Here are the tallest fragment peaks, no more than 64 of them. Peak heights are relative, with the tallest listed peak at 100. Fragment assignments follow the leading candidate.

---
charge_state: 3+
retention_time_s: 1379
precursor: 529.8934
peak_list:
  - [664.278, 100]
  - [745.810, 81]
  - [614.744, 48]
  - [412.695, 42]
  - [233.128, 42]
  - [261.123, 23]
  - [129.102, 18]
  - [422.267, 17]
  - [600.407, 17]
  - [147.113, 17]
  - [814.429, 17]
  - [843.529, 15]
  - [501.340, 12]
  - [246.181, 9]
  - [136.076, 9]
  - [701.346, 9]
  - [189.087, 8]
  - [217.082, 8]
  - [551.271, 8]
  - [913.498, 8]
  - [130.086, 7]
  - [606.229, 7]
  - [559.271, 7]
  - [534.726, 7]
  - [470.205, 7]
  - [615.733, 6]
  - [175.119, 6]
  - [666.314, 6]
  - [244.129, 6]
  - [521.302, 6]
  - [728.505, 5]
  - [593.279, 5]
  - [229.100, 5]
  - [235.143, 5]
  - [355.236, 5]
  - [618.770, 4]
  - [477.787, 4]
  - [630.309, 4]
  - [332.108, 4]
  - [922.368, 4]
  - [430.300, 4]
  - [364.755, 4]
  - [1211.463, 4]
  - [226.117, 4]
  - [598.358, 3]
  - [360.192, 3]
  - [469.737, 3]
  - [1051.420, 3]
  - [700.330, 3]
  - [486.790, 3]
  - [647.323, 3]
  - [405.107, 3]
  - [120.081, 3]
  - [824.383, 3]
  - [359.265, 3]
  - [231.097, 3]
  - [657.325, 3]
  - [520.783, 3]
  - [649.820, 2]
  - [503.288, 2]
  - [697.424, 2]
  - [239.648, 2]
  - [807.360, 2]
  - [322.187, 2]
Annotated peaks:
120.081 imm. F
136.076 imm. Y
175.119 y1
233.128 a2
239.648 y3^2+
261.123 b2
322.187 y2
360.192 b3
405.107 int C(cam)ED
412.695 y6^2+
470.205 y7^2+
534.726 y8^2+
606.229 y9-17^2+
614.744 y9^2+
647.323 y5-17
664.278 y10^2+
745.810 y11^2+
807.360 y6-17
824.383 y6
1051.420 y8-17
1211.463 y9-17
First choice: PYVC(cam)EDC(cam)GERFR
How sure: confident, 99%
Precursor error: -1.4 ppm | Share of listed intensity explained: 58% | Measured neutral mass: 1586.658 Da

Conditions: MS/MS fragmentation: HCD. These are synthetic peptides, not a digest.